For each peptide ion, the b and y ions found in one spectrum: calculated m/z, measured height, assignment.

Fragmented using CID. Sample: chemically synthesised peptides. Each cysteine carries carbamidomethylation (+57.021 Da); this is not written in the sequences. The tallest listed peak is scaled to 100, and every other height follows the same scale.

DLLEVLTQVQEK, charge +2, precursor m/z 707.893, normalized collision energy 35
- 732.3887;100 "y6"
- 845.4727;83 "y7"
- 683.3974;77 "b6"
- 503.2824;75 "y4"
- 1011.5721;67 "b9"
- 570.3134;53 "b5"
- 631.3409;47 "y5"
- 944.5411;46 "y8"
- 912.5037;42 "b8"
- 784.4451;41 "b7"
- 404.2140;35 "y3"
- 1073.5837;29 "y9"
- 471.2449;25 "b4"
- 1268.6732;20 "b11"
- 593.8375;19 "y10++"
- 1139.6306;19 "b10"
- 342.2024;16 "b3"
- 276.1554;12 "y2"
- 229.1183;6 "b2"
- 1186.6677;4 "y10"
- 650.3796;1 "y11++"
- 472.7742;1 "y8++"
- 537.2955;1 "y9++"
- 423.2400;1 "y7++"

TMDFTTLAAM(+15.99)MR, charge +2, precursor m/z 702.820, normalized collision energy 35
- 595.2690;100 "y5"
- 524.2319;89 "y4"
- 453.1948;43 "y3"
- 810.3702;42 "b7"
- 809.4008;41 "y7"
- 596.2385;40 "b5"
- 910.4485;40 "y8"
- 1172.5438;35 "y10"
- 881.4073;24 "b8"
- 1057.5168;18 "y9"
- 348.1224;15 "b3"
- 306.1594;14 "y2"
- 708.3531;12 "y6"
- 1230.5204;12 "b11"
- 952.4445;12 "b9"
- 495.1908;11 "b4"
- 233.0954;10 "b2"
- 529.2621;8 "y9++"
- 652.2958;8 "y11++"
- 1099.4799;8 "b10"
- 405.2040;3 "y7++"
- 697.2861;1 "b6"
- 1303.5844;1 "y11"

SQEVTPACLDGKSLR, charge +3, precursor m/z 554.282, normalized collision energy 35
- 723.3745;100 "y13++"
- 658.8532;38 "y12++"
- 609.3190;31 "y11++"
- 216.0979;10 "b2"
- 345.1405;5 "b3"
- 444.2089;4 "b4"
- 545.2566;4 "b5"
- 558.7952;3 "y10++"
- 510.2688;1 "y9++"
- 675.3784;1 "y6"
- 560.3515;1 "y5"
- 280.6794;1 "y5++"
- 474.7502;1 "y8++"
- 375.2350;1 "y3"
- 948.4931;1 "y8"
- 788.4625;1 "y7"
- 394.7349;1 "y7++"
- 188.1212;1 "y3++"
- 338.1928;1 "y6++"
- 175.1190;1 "y1"
- 642.3093;1 "b6"
- 643.8059;1 "b12++"
- 986.4612;1 "b9"
- 1101.4882;1 "b10"
- 1116.5830;1 "y10"
- 1217.6307;1 "y11"

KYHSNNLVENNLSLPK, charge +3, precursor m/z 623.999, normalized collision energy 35
- 478.7511;100 "b8++"
- 914.4942;77 "y8"
- 813.9153;69 "b14++"
- 429.2169;66 "b7++"
- 429.2245;66 "b3"
- 785.4516;34 "y7"
- 543.2723;30 "b9++"
- 244.1656;27 "y2"
- 1013.5626;26 "y9"
- 757.3734;24 "b13++"
- 713.8573;24 "b12++"
- 557.3657;22 "y5"
- 657.3153;16 "b11++"
- 444.2816;15 "y4"
- 857.4265;15 "b7"
- 600.2938;13 "b10++"
- 507.2849;13 "y9++"
- 862.4418;12 "b15++"
- 671.4086;11 "y6"
- 357.2496;11 "y3"
- 956.4948;10 "b8"
- 789.9153;8 "y14++"
- 457.7507;7 "y8++"
- 871.4470;7 "y15++"
- 721.3859;6 "y13++"
- 744.3423;5 "b6"
- 516.2565;5 "b4"
- 372.6748;5 "b6++"
- 393.2294;4 "y7++"
- 1085.5375;2 "b9"
- 279.1865;2 "y5++"
- 563.8270;2 "y10++"
- 292.1656;1 "b2"
- 1126.6466;1 "y10"
- 215.1159;1 "b3++"
- 336.2080;1 "y6++"